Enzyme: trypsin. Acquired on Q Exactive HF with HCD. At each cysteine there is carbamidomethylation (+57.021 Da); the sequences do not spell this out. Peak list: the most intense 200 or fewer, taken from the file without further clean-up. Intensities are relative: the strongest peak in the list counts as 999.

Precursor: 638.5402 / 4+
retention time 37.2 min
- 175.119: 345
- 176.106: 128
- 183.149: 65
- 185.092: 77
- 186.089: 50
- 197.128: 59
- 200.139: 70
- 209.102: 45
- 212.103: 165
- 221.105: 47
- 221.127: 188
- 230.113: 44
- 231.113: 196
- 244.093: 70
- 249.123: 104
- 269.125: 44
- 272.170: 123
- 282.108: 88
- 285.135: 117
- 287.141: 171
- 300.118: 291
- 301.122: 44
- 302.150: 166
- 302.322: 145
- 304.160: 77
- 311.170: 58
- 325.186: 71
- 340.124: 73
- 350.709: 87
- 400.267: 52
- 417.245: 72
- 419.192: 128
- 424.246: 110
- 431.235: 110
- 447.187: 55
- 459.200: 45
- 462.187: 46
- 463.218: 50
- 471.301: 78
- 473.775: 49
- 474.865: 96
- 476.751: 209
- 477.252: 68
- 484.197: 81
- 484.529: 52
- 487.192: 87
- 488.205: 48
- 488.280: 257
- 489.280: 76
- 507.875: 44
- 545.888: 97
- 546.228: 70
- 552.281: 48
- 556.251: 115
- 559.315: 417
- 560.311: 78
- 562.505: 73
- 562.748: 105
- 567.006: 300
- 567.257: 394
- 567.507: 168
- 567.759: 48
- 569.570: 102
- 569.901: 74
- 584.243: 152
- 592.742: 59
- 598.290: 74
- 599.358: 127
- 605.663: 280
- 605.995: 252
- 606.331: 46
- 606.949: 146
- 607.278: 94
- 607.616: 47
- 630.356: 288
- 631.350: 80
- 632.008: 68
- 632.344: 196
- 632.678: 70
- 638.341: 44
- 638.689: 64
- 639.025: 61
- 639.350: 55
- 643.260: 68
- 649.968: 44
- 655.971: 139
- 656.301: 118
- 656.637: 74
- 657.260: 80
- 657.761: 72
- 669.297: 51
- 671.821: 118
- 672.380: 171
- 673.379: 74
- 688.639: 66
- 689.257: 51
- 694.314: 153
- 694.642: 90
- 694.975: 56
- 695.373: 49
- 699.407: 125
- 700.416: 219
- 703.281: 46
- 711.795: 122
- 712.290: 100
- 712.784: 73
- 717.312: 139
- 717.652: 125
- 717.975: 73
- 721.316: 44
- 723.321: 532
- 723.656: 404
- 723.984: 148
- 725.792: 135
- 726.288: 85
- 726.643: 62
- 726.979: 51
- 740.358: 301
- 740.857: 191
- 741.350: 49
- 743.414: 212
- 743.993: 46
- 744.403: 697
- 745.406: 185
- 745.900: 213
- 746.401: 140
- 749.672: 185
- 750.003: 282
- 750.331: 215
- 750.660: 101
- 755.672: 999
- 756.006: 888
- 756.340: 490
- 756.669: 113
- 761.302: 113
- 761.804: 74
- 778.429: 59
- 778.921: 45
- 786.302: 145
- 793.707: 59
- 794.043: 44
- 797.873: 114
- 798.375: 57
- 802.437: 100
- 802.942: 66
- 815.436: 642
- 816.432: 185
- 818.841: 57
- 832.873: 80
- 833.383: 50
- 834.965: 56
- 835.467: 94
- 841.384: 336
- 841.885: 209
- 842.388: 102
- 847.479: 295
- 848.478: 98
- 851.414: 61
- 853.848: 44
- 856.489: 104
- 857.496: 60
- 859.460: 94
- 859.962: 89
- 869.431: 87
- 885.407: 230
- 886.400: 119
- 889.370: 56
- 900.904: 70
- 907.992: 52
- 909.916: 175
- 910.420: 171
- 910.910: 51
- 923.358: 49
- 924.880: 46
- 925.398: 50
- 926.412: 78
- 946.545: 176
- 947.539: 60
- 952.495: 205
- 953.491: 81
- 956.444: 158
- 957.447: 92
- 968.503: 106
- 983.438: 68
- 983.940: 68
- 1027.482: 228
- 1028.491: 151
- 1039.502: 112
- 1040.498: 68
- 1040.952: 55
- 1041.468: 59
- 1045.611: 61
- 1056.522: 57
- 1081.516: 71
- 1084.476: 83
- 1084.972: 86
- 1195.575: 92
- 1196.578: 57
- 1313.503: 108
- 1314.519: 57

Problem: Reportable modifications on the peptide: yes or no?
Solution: Yes. Present: acetylation on the N-terminus.

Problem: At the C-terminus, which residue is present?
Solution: Arginine (R).

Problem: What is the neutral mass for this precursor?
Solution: A neutral mass of 2550.132 Da follows from (m/z − 1.00728) × 4.

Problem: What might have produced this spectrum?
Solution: [Acetyl]-MLPSDFHSDHFNEHANAAAIER
P(correct): 0.99

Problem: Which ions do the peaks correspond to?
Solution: 175.119 (y1), 185.092 (PS internal), 186.089 (AN internal), 209.102 (HA internal), 244.093 (NE internal), 282.108 (PSD-H2O internal), 285.135 (FH internal), 287.141 (b2), 300.118 (PSD internal), 301.122 (PSD internal+i), 304.160 (y2), 340.124 (HSD internal), 417.245 (y3), 447.187 (PSDF internal), 476.751 (y9²⁺), 477.252 (y9²⁺+i), 487.192 (SDFH internal), 488.280 (y4), 489.280 (y4+i), 559.315 (y5), 567.006 (y20⁴⁺), 567.257 (y20⁴⁺+i), 567.507 (y20⁴⁺+2i), 567.759 (y20⁴⁺+3i), 584.243 (PSDFH internal), 598.290 (y11²⁺), 606.949 (y16³⁺), 607.278 (y16³⁺+i), 607.616 (y16³⁺+2i), 630.356 (y6), 655.971 (y17³⁺), 656.301 (y17³⁺+i), 656.637 (y17³⁺+2i), 671.821 (y12²⁺), 694.314 (y18³⁺), 694.642 (y18³⁺+i), 694.975 (y18³⁺+2i), 723.321 (y19³⁺), 723.656 (y19³⁺+i), 723.984 (y19³⁺+2i), 740.358 (y13²⁺), 740.857 (y13²⁺+i), 744.403 (y7), 745.406 (y7+i), 750.003 (b20³⁺), 750.331 (b20³⁺+i), 750.660 (b20³⁺+2i), 755.672 (y20³⁺), 756.006 (y20³⁺+i), 756.340 (y20³⁺+2i), 756.669 (y20³⁺+3i), 797.873 (y14²⁺), 798.375 (y14²⁺+i), 815.436 (y8), 816.432 (y8+i), 832.873 (y15-NH3²⁺), 841.384 (y15²⁺), 841.885 (y15²⁺+i), 842.388 (y15²⁺+2i), 900.904 (y16-H2O²⁺), 909.916 (y16²⁺), 910.420 (y16²⁺+i), 952.495 (y9), 953.491 (y9+i), 983.438 (y17²⁺), 983.940 (y17²⁺+i), 1040.952 (y18²⁺), 1084.476 (y19²⁺), 1084.972 (y19²⁺+i), 1195.575 (y11), 1196.578 (y11+i)